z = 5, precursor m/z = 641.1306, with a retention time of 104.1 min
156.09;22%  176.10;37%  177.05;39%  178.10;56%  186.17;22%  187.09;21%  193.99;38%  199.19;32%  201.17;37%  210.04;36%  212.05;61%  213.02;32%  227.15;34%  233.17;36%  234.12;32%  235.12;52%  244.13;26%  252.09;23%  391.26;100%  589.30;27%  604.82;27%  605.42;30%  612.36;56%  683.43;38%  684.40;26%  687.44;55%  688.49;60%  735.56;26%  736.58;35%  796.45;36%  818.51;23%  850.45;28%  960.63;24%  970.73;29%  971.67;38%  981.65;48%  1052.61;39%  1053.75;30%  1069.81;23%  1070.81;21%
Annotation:
156.09 y1
244.13 b3-18
391.26 b4
604.82 y11^2+
612.36 y4
683.43 y5
796.45 y6
818.51 y15^2+
850.45 y7-17
981.65 y8
1052.61 y9
1053.75 y9 iso1
Proposed sequence: FGGEFTPELQANFQKVVTGVANALAHRYH
Estimated probability: 90%
Competing matches: nothing close
Modifications: none
Elemental formula: C146H217N41O41
Theoretical neutral mass: 3200.6156 Da
Precursor mass error: +0.3 ppm
Matched intensity: 32%
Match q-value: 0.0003
Order not shown by the fragments: F1-E4, F5-Q14, K15-T18, G19-V20, N22-A23, H26-Y28

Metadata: Proteins were subjected to digestion with trypsin. Fragmentation | HCD. Fragment tolerance: 0.5 m/z.